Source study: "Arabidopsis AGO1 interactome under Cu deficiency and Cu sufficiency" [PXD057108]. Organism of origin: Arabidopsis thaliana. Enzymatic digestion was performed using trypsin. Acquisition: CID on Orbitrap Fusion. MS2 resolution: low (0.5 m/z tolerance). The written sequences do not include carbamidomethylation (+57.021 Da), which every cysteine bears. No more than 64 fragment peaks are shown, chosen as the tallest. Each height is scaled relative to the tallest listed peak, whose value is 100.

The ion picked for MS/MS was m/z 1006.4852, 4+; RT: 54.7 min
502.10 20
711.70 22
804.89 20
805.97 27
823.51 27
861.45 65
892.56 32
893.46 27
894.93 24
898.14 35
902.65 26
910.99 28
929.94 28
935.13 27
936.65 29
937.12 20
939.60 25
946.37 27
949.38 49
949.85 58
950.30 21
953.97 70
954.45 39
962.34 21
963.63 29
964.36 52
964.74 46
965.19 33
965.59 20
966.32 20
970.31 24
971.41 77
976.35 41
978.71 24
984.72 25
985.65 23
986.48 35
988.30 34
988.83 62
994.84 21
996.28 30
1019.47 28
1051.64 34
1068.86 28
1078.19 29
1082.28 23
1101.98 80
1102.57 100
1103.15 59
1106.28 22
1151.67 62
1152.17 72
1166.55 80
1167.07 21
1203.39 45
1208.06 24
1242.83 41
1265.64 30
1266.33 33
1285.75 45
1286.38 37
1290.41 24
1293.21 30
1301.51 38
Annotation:
| m/z | ion |
|---|---|
| 892.56 | y17^2+ |
| 964.36 | y19^2+ +GS |
| 1051.64 | y21^2+ +SS |
| 1101.98 | y22^2+ +T |
| 1151.67 | y23^2+ +V |
| 1208.06 | y24^2+ +L |
| 805.97 | y24^3+ |
| 1265.64 | y25^2+ +D |
| 1301.51 | y26^2+ +A |
| 1166.55 | y33^3+ |
| 1242.83 | y35^3+ +TQ |
| 1285.75 | y36^3+ +E |
| 804.89 | b14^2+ |
| 861.45 | b15^2+ +L |
| 910.99 | b16^2+ +V |
Call: APETQYQHPEIQADLVTSSGSQLSGSDGFGPSYISGRR
Confidence: probable
Modified residues: none
Chemical formula: C172H264N50O62
Monoisotopic mass: 4021.9042 Da
Precursor error: +1.9 ppm
Matched intensity: 28%
Bond coverage: 11 of 37
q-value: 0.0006
Observed mass: 4021.912 Da
Residues the ladder does not order: A1-P2, T4-Q5, Y6-Q12, G20-S21, Q22-R38